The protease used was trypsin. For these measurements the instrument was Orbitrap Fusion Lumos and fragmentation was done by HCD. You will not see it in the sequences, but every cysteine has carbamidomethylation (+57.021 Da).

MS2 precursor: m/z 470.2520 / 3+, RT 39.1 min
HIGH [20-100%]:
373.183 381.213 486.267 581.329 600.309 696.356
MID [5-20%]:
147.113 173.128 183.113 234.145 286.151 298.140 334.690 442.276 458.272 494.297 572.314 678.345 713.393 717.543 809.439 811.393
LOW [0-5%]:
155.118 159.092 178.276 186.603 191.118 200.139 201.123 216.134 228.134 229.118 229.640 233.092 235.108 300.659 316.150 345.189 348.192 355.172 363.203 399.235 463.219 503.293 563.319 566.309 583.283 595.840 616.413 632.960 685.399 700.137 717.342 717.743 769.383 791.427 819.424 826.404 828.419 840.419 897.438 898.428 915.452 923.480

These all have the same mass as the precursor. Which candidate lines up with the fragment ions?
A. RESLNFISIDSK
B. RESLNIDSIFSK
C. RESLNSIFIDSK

B. b and y ions matched to peaks: 9 for A, 16 for B and 9 for C.

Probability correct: 0.99
Matched peaks:
147.113  y1
234.145  y2
381.213  y3
494.297  y4
581.329  y5
696.356  y6
809.439  y7
923.480  y8
286.151  b2
373.183  b3
486.267  b4
600.309  b5
300.659  b5++
713.393  b6
828.419  b7
915.452  b8
216.134  y2-H2O
363.203  y3-H2O
563.319  y5-H2O
678.345  y6-H2O
791.427  y7-H2O
355.172  b3-H2O
583.283  b5-NH3
348.192  b6-H2O++
811.393  b7-NH3
897.438  b8-H2O
898.428  b8-NH3
345.189  a3
458.272  a4
572.314  a5
685.399  a6
173.128  internal SL-CO
183.113  internal SL-H2O
200.139  internal LN-CO
201.123  internal SL
228.134  internal LN
229.118  internal ID
235.108  internal FS
298.140  internal IDS-H2O
316.150  internal IDS
463.219  internal DSIF